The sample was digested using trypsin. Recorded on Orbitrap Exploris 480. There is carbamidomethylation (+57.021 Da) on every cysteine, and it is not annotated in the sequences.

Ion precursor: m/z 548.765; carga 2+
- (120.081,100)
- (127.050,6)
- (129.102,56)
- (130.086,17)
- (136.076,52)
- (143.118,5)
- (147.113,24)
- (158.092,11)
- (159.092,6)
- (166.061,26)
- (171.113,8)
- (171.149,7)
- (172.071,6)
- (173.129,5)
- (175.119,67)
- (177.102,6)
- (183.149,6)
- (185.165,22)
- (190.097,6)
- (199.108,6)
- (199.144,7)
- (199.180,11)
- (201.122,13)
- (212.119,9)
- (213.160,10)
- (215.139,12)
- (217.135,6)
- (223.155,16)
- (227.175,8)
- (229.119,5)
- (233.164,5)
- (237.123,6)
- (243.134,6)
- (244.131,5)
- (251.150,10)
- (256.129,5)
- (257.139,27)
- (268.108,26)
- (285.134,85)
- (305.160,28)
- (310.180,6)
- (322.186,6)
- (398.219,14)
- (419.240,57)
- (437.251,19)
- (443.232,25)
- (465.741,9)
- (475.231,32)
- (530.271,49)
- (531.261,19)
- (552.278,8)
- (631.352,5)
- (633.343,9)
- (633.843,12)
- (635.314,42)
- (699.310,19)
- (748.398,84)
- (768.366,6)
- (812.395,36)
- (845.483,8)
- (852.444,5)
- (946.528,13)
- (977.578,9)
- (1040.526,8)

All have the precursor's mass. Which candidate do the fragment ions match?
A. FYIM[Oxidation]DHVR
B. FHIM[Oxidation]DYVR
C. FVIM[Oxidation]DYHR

Result: B, FHIM[Oxidation]DYVR.

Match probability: 99%
Assigned peaks:
  120.08 imm. F
  136.08 imm. Y
  158.09 y1-NH3
  175.12 y1
  257.14 a2
  285.13 b2
  398.22 b3
  419.24 y3-H2O
  437.25 y3
  443.23 y7-CH4SO²⁺
  475.23 y7²⁺
  552.28 y4
  635.31 y5-CH4SO
  699.31 y5
  748.40 y6-CH4SO
  812.40 y6